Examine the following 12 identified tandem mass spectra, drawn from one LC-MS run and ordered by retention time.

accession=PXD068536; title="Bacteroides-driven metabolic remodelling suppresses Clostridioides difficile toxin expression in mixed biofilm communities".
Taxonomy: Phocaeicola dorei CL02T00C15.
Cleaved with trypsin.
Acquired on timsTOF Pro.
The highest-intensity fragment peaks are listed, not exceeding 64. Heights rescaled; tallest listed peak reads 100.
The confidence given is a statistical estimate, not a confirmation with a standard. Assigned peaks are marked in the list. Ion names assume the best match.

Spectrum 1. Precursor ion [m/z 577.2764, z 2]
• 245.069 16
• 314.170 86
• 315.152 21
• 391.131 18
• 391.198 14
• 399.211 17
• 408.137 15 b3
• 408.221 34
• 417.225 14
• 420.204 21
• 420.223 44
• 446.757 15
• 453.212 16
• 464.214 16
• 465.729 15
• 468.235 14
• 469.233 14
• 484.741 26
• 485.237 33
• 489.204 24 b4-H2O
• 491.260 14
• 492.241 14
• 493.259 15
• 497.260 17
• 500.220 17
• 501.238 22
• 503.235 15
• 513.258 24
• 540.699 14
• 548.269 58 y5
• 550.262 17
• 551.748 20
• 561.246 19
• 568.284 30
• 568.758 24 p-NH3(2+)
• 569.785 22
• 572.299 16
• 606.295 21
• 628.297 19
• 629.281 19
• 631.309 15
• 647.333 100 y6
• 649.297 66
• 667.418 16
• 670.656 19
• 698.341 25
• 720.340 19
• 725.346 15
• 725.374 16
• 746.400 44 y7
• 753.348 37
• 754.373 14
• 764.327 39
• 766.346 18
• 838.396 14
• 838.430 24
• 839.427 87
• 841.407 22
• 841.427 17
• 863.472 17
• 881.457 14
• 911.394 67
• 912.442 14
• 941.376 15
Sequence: EDYVVDQTGK (0.90)
Theoretical neutral mass: 1152.5299 Da | Backbone bonds with an ion: 3 of 9 | Precursor neutral mass: 1152.538 Da

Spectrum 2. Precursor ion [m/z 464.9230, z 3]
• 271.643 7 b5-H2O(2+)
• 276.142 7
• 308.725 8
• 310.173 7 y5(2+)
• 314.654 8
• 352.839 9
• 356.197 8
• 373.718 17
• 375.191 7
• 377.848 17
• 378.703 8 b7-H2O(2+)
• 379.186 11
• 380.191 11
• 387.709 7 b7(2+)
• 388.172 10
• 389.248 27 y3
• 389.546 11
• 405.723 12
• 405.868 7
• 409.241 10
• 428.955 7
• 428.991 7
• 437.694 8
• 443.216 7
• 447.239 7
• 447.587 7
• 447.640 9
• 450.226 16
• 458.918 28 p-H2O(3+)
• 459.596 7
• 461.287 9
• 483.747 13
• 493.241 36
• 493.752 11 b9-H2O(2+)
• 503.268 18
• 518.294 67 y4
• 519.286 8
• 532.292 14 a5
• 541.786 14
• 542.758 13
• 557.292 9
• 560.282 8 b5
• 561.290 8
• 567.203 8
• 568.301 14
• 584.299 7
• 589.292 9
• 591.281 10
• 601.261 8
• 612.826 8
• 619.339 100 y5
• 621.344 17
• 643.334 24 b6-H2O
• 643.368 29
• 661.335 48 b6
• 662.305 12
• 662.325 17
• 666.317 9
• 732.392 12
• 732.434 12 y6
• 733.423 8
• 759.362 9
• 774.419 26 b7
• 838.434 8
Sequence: KKGDMTLTEITR (0.90)
Theoretical neutral mass: 1391.7442 Da | Backbone bonds with an ion: 5 of 11 | Precursor neutral mass: 1391.747 Da

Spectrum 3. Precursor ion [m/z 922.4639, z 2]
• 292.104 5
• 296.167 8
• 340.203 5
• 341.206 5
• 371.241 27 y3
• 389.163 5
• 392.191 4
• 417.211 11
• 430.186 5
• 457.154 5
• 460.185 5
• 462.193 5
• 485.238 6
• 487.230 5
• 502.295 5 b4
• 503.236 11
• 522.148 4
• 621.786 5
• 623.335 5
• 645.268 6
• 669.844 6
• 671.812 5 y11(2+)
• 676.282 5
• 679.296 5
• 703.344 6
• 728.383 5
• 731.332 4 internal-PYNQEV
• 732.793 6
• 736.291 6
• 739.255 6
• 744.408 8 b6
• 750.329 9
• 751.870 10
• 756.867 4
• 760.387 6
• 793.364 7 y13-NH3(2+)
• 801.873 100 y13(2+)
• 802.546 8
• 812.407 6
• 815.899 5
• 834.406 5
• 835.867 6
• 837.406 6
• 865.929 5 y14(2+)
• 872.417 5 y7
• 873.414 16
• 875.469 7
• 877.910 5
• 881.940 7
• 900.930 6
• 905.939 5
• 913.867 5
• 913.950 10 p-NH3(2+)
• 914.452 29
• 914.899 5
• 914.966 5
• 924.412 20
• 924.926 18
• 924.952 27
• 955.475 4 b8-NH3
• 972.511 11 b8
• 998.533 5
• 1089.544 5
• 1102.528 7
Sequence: LKPYNQEVEEQDPVR (0.90)
Theoretical neutral mass: 1842.9112 Da | Backbone bonds with an ion: 6 of 14 | Precursor neutral mass: 1842.913 Da

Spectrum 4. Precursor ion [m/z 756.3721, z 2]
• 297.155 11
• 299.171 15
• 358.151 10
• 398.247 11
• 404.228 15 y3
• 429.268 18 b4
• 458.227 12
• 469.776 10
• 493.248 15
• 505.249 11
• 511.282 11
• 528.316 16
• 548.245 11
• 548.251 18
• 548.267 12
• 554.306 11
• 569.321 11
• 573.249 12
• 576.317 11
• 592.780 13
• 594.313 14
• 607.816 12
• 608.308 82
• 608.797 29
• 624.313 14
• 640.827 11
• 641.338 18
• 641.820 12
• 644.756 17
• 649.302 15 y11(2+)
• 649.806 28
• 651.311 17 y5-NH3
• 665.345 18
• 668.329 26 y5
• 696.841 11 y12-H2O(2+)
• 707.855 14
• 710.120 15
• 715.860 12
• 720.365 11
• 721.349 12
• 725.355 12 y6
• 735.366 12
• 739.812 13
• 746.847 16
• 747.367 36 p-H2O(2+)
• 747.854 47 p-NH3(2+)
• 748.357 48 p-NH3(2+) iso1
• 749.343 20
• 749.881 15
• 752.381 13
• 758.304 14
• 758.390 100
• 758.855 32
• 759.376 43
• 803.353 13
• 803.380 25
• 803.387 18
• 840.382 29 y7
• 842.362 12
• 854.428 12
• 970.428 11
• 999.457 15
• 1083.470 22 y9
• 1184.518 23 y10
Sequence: TLLTNEDGTYTQR (0.99)
Theoretical neutral mass: 1510.7264 Da | Backbone bonds with an ion: 7 of 12 | Precursor neutral mass: 1510.730 Da

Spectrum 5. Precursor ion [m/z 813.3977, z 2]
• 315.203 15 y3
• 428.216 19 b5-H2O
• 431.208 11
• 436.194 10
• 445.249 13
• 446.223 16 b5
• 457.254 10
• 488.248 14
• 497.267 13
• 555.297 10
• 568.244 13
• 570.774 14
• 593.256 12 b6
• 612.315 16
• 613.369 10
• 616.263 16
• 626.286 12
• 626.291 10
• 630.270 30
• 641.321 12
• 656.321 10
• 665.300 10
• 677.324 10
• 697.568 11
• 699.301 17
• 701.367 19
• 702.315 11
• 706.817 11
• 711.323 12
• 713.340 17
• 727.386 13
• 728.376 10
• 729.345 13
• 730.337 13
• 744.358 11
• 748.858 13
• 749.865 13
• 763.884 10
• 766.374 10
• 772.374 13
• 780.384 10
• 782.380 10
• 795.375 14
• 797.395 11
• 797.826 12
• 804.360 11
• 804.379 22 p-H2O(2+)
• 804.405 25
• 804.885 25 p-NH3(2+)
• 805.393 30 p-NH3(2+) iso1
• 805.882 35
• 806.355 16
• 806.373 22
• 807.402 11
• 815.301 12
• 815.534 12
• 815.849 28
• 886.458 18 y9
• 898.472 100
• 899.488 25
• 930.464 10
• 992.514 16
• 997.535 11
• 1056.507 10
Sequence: GTTSVM[+15.9949]FSEVANAPAK (0.90)
Theoretical neutral mass: 1624.7767 Da | Backbone bonds with an ion: 4 of 15 | Precursor neutral mass: 1624.781 Da

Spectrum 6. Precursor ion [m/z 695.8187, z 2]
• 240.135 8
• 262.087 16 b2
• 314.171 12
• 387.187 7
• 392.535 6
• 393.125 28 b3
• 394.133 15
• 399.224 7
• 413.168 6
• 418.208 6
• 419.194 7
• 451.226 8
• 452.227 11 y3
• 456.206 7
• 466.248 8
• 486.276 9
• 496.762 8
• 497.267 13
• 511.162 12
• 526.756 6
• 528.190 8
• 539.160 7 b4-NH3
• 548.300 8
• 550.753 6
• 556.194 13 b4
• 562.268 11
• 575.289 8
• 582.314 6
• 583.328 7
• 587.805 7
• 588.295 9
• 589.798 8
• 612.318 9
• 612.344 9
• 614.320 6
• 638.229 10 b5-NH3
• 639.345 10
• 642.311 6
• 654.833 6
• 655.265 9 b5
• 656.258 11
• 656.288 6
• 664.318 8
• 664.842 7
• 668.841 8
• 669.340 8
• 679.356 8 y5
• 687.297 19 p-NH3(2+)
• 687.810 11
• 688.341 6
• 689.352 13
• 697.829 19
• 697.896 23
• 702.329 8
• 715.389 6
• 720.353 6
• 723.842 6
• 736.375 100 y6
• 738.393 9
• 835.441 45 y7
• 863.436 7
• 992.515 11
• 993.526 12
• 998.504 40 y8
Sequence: M[+15.9949]NMYVGNLNYR (0.95)
Theoretical neutral mass: 1389.6169 Da | Backbone bonds with an ion: 6 of 10 | Precursor neutral mass: 1389.623 Da

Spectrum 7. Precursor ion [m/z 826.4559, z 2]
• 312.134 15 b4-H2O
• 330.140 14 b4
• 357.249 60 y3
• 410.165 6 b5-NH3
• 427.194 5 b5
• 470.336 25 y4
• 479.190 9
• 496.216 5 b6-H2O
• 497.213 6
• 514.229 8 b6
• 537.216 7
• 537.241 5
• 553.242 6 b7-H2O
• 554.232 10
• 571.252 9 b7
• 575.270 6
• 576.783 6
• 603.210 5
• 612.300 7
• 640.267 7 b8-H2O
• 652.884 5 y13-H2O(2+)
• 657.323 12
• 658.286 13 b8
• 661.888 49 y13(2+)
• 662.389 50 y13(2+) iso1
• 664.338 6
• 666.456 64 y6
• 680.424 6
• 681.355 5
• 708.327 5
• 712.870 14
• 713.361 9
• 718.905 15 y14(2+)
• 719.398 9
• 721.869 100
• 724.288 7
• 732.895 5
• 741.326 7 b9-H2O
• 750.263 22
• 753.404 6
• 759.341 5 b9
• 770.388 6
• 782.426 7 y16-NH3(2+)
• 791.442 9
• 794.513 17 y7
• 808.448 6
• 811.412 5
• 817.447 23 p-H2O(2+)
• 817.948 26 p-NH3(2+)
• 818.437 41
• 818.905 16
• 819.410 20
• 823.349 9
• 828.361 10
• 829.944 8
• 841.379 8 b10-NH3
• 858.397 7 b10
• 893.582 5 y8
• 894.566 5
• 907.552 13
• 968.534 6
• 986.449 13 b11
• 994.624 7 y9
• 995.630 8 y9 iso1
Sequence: AGSNPSGSTVQPVLPLK (0.99)
Theoretical neutral mass: 1650.8941 Da | Backbone bonds with an ion: 11 of 16 | Precursor neutral mass: 1650.897 Da

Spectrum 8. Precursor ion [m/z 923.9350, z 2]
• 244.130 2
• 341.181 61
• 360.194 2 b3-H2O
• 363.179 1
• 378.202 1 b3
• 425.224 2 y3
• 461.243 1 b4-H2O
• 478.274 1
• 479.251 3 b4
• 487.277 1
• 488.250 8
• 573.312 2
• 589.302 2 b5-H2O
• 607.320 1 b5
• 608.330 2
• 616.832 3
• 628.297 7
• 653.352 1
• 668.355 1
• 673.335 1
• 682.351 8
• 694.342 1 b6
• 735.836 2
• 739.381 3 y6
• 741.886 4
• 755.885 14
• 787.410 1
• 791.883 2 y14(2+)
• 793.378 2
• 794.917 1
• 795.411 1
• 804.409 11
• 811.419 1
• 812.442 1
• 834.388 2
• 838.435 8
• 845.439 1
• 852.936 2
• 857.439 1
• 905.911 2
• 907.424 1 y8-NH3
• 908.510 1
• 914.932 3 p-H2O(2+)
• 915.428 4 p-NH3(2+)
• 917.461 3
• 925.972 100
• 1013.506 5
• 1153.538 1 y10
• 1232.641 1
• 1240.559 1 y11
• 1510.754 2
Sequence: YTLTQSDNNASNLMFK (0.90)
Theoretical neutral mass: 1845.8567 Da | Backbone bonds with an ion: 7 of 15 | Precursor neutral mass: 1845.855 Da

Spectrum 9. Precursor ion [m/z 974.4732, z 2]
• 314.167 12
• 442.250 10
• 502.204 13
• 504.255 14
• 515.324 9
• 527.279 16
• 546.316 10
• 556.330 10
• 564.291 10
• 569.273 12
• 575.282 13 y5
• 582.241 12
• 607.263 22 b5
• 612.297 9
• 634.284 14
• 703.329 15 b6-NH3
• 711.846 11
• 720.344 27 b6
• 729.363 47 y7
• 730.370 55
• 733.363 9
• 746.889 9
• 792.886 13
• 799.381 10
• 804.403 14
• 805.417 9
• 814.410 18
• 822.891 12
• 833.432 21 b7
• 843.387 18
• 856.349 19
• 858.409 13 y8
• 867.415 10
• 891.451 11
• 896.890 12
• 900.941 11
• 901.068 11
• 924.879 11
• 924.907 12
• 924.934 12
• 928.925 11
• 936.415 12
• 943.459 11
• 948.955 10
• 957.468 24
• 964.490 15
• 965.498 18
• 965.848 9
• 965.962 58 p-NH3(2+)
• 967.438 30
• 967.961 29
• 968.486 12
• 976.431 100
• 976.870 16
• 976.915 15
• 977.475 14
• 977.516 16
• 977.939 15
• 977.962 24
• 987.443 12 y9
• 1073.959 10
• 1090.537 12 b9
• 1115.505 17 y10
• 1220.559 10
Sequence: IDYNTLLQEEPGNNTAR (0.90)
Theoretical neutral mass: 1946.9334 Da | Backbone bonds with an ion: 7 of 16 | Precursor neutral mass: 1946.932 Da

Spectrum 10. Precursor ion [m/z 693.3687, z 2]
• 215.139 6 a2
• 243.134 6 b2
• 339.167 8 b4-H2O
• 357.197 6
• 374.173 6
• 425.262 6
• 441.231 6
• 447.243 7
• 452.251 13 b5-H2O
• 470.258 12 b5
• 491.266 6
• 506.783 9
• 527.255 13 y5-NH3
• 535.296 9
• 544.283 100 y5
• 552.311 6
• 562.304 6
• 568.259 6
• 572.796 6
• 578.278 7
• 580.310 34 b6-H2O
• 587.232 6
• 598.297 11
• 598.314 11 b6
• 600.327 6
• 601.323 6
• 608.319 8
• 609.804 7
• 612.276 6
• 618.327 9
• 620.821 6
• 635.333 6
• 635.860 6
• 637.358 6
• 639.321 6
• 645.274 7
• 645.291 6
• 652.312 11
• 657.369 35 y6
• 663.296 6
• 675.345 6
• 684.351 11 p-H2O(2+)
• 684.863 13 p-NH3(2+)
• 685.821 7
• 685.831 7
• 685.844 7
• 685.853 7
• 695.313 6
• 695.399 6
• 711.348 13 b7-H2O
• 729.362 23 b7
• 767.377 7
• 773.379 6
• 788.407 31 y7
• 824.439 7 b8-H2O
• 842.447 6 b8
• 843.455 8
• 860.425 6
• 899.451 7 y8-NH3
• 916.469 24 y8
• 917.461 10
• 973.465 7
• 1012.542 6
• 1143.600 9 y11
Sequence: EIGGLQMLPGTNR (0.90)
Theoretical neutral mass: 1384.7133 Da | Backbone bonds with an ion: 5 of 12 | Precursor neutral mass: 1384.723 Da

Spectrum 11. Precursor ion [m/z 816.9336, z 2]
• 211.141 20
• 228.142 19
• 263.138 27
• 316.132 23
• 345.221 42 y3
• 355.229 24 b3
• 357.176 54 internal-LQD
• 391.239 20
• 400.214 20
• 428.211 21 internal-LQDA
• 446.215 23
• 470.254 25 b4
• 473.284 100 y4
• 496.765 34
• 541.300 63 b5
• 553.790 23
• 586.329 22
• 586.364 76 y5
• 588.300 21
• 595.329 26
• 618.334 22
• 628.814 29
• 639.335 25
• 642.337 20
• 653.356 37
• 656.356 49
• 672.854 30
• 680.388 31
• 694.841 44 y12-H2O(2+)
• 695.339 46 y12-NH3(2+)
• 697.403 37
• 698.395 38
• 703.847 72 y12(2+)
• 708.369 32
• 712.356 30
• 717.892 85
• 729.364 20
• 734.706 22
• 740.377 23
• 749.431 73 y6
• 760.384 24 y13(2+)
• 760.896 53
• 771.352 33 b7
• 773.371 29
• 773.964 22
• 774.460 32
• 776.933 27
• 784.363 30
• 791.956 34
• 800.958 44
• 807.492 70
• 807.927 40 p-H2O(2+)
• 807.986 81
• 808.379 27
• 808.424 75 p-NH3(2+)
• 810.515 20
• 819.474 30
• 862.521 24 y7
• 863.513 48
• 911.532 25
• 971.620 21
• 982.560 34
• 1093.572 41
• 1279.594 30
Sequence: ILQDADDIYIQGLR (0.99)
Theoretical neutral mass: 1631.8519 Da | Backbone bonds with an ion: 10 of 13 | Precursor neutral mass: 1631.853 Da

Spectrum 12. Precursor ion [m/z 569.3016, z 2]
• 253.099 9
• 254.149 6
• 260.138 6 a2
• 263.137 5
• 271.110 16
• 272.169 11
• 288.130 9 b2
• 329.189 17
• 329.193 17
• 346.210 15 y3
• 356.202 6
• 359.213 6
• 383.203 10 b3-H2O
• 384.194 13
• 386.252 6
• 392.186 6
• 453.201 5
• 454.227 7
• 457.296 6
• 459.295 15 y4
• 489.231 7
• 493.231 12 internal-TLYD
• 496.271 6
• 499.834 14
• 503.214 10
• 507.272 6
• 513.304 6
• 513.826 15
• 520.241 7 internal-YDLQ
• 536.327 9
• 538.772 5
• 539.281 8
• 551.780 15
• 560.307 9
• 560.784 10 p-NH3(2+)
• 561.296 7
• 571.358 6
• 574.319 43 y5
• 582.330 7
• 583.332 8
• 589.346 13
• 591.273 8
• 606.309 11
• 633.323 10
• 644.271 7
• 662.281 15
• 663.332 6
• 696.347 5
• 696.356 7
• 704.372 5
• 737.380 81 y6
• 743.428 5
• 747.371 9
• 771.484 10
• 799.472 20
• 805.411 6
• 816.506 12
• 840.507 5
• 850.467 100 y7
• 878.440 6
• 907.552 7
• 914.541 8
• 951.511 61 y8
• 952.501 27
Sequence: WTLYDLQAK (0.99)
Theoretical neutral mass: 1136.5866 Da | Backbone bonds with an ion: 6 of 8 | Precursor neutral mass: 1136.589 Da